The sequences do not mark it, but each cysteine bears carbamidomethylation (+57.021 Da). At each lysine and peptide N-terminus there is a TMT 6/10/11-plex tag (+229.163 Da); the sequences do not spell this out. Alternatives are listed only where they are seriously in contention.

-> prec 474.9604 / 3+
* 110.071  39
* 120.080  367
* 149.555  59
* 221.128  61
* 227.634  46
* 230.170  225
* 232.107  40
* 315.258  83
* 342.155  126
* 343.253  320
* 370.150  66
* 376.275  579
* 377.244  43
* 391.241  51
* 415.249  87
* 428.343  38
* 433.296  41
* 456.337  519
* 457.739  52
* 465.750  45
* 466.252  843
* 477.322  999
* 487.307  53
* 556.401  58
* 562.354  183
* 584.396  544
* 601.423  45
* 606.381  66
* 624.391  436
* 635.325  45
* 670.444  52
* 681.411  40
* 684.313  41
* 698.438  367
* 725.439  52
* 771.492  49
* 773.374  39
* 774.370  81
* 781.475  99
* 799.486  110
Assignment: ILQNTFTK (99%)
Mods: only the fixed ones
Molecular formula: C60[13C]8H113N13[15N]2O17
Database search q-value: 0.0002
From protein: Putative microtubule binding protein (CTHT_0022150, G0S410)
Assignments: 120.080 [imm. F], 230.170 [tag ion], 315.258 [a1], 343.253 [b1], 376.275 [y1], 428.343 [a2], 456.337 [b2], 477.322 [y2], 556.401 [a3], 584.396 [b3], 606.381 [y3-H2O], 624.391 [y3], 670.444 [a4], 681.411 [b4-NH3], 698.438 [b4], 725.439 [y4], 771.492 [a5], 781.475 [b5-H2O], 799.486 [b5]

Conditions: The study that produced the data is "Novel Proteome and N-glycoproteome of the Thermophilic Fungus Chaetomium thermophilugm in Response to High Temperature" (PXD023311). organism=Thermochaetoides thermophila. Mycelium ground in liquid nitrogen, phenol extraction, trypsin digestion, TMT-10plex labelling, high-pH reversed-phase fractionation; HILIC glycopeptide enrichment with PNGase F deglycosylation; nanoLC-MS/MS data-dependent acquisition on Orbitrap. Digestion of the proteins employed trypsin. The spectra come from Q Exactive Plus, and fragmentation was by HCD.